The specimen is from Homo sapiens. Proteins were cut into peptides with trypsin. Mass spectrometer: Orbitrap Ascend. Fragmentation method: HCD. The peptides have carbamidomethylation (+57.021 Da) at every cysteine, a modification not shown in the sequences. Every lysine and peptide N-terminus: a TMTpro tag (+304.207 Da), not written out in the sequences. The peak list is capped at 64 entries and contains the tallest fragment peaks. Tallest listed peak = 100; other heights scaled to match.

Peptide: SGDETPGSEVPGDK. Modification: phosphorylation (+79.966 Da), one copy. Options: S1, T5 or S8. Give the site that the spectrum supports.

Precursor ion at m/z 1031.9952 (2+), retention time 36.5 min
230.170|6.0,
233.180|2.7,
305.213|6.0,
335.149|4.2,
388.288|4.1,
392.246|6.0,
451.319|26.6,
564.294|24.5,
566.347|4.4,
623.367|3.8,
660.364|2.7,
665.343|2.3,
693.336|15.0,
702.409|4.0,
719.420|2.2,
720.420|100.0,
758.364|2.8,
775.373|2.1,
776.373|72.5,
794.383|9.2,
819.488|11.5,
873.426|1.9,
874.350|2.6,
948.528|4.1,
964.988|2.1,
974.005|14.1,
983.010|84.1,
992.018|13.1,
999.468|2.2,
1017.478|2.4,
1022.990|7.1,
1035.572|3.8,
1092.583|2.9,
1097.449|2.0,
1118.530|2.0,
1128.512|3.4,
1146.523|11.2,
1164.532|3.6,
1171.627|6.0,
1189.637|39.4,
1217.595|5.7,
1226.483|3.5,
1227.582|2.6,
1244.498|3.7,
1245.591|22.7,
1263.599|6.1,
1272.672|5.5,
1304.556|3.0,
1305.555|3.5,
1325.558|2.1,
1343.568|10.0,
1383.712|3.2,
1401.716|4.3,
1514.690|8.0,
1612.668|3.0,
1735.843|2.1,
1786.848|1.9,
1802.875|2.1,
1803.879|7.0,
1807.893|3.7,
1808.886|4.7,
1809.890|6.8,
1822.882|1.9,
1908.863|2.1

For y7 at 1035.572, y8 at 1092.583 and y9 at 1189.637, T5 gives a match and placement on S8 gives none. T5 fits b1 at 392.246, b3 at 564.294 and b4 at 693.336; the alternative, S1, fails to. The site of modification is T5; the peptide is SGDET[Phospho]PGSEVPGDK.

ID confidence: 0.99
Identified fragments:
| m/z | ion |
|---|---|
| 720.42 | y4 |
| 983.01 | parent-98^2 |
| 776.37 | b5-98 |
| 1189.64 | y9 |
| 451.32 | y1 |
| 564.29 | b3 |
| 1245.59 | b10-98 |
| 693.34 | b4 |
| 819.49 | y5 |
| 1146.52 | b9-98 |
| 1343.57 | b10 |
| 1514.69 | b13-98 |
| 1022.99 | parent-18^2 |
| 305.21 | tag ion |
| 1171.63 | y9-18 |
| 392.25 | b1 |
| 1272.67 | y10-98 |
| 566.35 | y2 |
| 1401.72 | y11-98 |
| 948.53 | y6 |
| 702.41 | y4-18 |
| 1035.57 | y7 |
| 623.37 | y3 |
| 1244.50 | b9 |
| 1226.48 | b9-18 |
| 1612.67 | b13 |
| 1092.58 | y8 |
| 874.35 | b5 |
| 1017.48 | b8-98 |
| 665.34 | a4 |
| 1325.56 | b10-18 |
| 1097.45 | b8-18 |
| 873.43 | b6-98 |